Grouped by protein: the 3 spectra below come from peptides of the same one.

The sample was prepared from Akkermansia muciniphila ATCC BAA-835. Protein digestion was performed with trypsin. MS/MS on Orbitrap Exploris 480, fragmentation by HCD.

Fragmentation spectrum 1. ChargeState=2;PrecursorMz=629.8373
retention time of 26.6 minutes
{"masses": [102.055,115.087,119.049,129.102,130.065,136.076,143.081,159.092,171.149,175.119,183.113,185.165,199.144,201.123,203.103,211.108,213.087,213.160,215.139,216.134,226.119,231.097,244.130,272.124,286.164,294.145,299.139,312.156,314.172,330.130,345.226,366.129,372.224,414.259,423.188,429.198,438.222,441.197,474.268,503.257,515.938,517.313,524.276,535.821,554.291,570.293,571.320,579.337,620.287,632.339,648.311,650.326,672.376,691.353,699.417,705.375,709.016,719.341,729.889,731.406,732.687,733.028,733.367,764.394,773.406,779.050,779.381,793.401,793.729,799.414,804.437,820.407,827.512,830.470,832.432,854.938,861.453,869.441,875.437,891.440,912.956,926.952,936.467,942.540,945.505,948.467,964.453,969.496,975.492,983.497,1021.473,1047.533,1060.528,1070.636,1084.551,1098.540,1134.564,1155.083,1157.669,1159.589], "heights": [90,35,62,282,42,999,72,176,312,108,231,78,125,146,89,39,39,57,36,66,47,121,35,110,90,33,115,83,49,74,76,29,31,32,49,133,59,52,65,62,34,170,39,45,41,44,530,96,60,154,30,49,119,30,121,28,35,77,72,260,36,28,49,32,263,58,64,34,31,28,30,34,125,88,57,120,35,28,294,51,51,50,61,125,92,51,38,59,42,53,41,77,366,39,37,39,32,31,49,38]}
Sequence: VVDDVVDGLTAR, almost certain
Identified fragments:
171.149  a2
175.119  y1
199.144  b2
314.172  b3
330.130  int VDD
429.198  b4
517.313  y5
632.339  y6
731.406  y7
830.470  y8
945.505  y9
1060.528  y10
1084.551  b11
1159.589  y11
Apparently also in the isolation window: AAELPQFPGSSR (2+), giving b2 143.081, b3 272.124, y5 503.257, y6 650.326, y8 875.437

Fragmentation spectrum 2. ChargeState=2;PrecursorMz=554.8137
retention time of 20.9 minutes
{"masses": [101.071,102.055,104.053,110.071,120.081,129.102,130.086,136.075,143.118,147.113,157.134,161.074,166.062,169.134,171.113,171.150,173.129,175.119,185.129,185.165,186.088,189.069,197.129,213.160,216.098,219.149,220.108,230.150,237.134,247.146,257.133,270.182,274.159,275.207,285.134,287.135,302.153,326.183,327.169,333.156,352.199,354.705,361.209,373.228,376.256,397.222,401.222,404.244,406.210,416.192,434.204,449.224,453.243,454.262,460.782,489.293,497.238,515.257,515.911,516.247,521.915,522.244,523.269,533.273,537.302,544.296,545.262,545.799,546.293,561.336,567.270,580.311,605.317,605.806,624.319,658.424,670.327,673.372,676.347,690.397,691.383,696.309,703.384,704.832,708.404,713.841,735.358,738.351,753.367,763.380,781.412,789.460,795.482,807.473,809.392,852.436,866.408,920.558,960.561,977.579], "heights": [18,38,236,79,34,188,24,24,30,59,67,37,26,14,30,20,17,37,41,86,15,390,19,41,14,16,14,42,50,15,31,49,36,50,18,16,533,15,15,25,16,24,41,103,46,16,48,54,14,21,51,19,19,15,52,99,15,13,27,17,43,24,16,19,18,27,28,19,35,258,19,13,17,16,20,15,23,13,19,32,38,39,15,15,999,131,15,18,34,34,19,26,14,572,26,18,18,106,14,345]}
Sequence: MGLVFANTKK, almost certain
Identified fragments:
104.053  imm M
120.081  imm F
129.102  y1-H2O
130.086  y1-NH3
143.118  int GL-CO
147.113  y1
161.074  a2
171.113  int GL
185.165  int LV-CO
186.088  int AN
189.069  b2
213.160  int LV
216.098  int NT
219.149  int VF-CO
230.150  int TK
247.146  int VF
270.182  int GLV
274.159  a3
275.207  y2
287.135  int ANT
302.153  b3
333.156  int FAN
354.705  y6^2+
373.228  a4
376.256  y3
401.222  b4
404.244  y7^2+
434.204  int FANT
460.782  y8^2+
489.293  y9^2+
561.336  y5
690.397  y6-H2O
691.383  y6-NH3
708.404  y6
789.460  y7-H2O
807.473  y7
920.558  y8
960.561  y9-NH3
977.579  y9

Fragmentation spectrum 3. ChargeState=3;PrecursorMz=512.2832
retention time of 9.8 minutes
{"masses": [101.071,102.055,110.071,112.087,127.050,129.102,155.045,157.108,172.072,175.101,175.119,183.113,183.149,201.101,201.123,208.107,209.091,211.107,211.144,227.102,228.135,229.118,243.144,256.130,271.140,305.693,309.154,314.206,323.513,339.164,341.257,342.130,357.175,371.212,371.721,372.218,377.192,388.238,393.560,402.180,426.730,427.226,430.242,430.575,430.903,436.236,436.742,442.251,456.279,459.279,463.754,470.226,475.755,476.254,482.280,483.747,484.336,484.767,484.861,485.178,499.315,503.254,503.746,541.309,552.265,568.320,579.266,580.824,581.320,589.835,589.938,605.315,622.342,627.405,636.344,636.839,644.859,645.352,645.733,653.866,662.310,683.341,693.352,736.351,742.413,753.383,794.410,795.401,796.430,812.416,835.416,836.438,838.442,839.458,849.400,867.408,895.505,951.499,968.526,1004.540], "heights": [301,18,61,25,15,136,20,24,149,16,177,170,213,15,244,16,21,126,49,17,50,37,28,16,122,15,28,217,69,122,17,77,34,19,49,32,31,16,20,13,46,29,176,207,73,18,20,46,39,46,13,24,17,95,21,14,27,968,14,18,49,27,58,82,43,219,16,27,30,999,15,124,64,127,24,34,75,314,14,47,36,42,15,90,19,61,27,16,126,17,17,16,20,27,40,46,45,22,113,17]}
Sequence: EVQPIPEDKPARR, almost certain
Identified fragments:
101.071  imm Q
102.055  a1
112.087  imm R-NH3
157.108  y1-H2O
175.119  y1
183.149  int PI-CO
201.123  a2
209.091  int PE-H2O
211.107  b2-H2O
211.144  int PI
227.102  int PE
228.135  int VQ
229.118  b2
305.693  y5-NH3^2+
314.206  y5^2+
339.164  b3-H2O
342.130  int PED
357.175  b3
371.721  y6^2+
393.560  y10^3+
470.226  int PEDK
476.254  y8-NH3^2+
482.280  y4-NH3
484.767  y8^2+
499.315  y4
541.309  y9^2+
552.265  int PIPED
580.824  y10-H2O^2+
581.320  y10-NH3^2+
589.835  y10^2+
627.405  y5
644.859  y11-H2O^2+
645.352  y11-NH3^2+
653.866  y11^2+
951.499  y8-NH3
968.526  y8
Apparently also in the isolation window: GNVMYAGRR (2+), giving b2 172.072, b3 271.140, b4 402.180, y4 459.279, y5 622.342, y6 753.383, b8 849.400

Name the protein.
RNA helicase (Amuc_0452, B2UNH8).

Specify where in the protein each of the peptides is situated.
MGLVFANTKK (246-255), VVDDVVDGLTAR (256-267), EVQPIPEDKPARR (429-441).

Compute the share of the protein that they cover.
Residue count: 35 covered of 604 total (6%).